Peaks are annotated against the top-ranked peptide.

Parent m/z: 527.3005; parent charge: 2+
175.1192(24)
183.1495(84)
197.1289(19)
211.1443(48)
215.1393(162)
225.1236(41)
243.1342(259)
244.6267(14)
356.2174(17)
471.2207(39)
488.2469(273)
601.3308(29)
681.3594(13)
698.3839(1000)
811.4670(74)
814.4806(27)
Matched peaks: 698.3839: y6, 488.2469: y4, 243.1342: b2, 215.1393: a2, 183.1495: internal IP-28, 811.4670: y7, 211.1443: internal IP, 225.1236: b2-18, 471.2207: y4-17, 601.3308: y5, 175.1192: y1, 356.2174: b3, 244.6267: y4^2+, 681.3594: y6-17
Proposed peptide: ELIPIPSER
Chance of being right: 0.99
Monoisotopic mass: 1052.5866 Da
Error: -0.2 ppm
Bond coverage: 5 of 8
Source protein: RNA-binding protein 26 (LOC113498795, A0A7E5W360)
Protein positions: 423-431
Organism: Trichoplusia ni

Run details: Organisms in this study: Spodoptera frugiperda and Trichoplusia ni. The sample: strain: High Five; material: cells; extract: tryptic peptides, high pH reversed-phase prefractionated; method: MaxQuant Andromeda peak list, HCD FTMS. The digest was prepared with trypsin. Where isotope peaks gave a fragment's charge, it was converted to its singly charged m/z.